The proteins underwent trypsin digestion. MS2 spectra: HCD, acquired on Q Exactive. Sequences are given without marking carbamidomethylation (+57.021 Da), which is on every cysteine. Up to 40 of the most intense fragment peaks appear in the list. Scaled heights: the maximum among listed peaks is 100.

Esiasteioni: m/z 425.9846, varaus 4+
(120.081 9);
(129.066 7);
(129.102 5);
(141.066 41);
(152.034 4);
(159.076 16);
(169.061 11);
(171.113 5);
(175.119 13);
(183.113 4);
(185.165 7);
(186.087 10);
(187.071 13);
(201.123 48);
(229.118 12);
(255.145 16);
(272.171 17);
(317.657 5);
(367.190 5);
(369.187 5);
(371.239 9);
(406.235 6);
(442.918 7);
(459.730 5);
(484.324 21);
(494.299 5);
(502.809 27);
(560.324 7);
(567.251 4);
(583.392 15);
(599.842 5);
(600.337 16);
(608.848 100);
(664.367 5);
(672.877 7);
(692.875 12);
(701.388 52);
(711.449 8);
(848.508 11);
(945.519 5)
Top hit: ADIGQPDRHQVIVPR - 0.99
Modifications: none
Monoisotopic mass: 1699.9118 Da
Explained intensity: 81%
Measured neutral mass: 1699.909 Da
Matched peaks: 175.119 y1 | 272.171 y2 | 371.239 y3 | 484.324 y4 | 583.392 y5 | 711.449 y6 | 848.508 y7 | 502.809 y8(2+) | 560.324 y9(2+) | 608.848 y10(2+) | 406.235 y10(3+) | 672.877 y11(2+) | 701.388 y12(2+) | 187.071 b2 | 255.145 y2-NH3 | 494.299 y8-NH3(2+) | 599.842 y10-H2O(2+) | 600.337 y10-NH3(2+) | 664.367 y11-NH3(2+) | 692.875 y12-NH3(2+) | 169.061 b2-H2O | 159.076 a2 | 171.113 int. IG | 186.087 int. GQ | 201.123 int. DI-CO | 229.118 int. DI | 369.187 int. PDR